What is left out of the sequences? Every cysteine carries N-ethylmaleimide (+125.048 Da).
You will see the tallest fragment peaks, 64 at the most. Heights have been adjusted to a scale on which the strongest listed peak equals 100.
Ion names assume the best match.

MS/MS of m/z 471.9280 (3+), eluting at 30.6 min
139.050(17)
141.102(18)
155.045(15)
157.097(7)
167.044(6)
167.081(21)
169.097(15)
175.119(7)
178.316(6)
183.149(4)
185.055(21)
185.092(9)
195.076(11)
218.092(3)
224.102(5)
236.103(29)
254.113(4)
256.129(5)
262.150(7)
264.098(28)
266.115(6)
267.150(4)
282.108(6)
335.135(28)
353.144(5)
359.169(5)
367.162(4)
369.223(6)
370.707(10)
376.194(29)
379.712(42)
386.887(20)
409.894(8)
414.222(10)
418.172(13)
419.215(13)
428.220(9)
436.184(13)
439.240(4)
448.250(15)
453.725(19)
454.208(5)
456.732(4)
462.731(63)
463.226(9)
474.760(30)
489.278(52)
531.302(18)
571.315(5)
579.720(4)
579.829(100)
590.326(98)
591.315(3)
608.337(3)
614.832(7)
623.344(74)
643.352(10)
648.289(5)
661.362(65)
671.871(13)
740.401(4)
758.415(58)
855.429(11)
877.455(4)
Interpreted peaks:
y1 +R	175.119
y3 +PP	369.223
y7 2+	439.240
y8 2+ +A	474.760
y9 2+ +L	531.302
y10 2+ +P	579.829
y10 3+	386.887
y11 2+ +S	623.344
y12 2+ +P	671.871
b2 +AP	169.097
b3 +S	256.129
y10-NH3 2+	571.315
y11-NH3 2+	614.832
b5-H2O	448.250
a2	141.102
Candidates:
  APSPLAQSHRPPR 99%
Modified residues: none; Molecular formula: C61H100N22O17; Theoretical neutral mass: 1412.7637 Da; Mass error: -1.1 ppm; Bonds covered: 8 of 12; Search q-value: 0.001; Specificity: one end was not made by the enzyme; Order taken from the database: Q7-R10

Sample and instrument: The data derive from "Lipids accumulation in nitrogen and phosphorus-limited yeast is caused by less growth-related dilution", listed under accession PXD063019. Species in the dataset: Yarrowia lipolytica and Rhodotorula toruloides. Sample details: strain: IFO0880; material: cells; method: label-free data-dependent acquisition, Orbitrap Fusion Lumos. Enzymatic digestion was performed using trypsin. Fragment ions were generated by HCD.